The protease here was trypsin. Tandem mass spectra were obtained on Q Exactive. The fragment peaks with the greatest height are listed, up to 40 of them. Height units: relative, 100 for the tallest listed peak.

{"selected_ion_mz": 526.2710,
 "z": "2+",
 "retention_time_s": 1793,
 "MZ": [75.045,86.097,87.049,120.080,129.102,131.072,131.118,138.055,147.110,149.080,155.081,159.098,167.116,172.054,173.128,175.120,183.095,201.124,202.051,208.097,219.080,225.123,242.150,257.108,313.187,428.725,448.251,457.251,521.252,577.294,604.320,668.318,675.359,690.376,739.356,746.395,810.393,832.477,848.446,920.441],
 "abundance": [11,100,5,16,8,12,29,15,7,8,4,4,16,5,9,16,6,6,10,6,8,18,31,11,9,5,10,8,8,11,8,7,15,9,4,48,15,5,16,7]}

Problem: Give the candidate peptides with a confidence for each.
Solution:
- LQAAFAQM(+15.99)R, very high

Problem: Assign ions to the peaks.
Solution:
- L/I immonium, 86.097
- F immonium, 120.080
- y1, 175.120
- b2-NH3, 225.123
- b2, 242.150
- b3, 313.187
- y4-CH4SO, 457.251
- y4, 521.252
- y5-CH4SO, 604.320
- y5, 668.318
- y6-CH4SO, 675.359
- y6, 739.356
- y7-CH4SO, 746.395
- y7, 810.393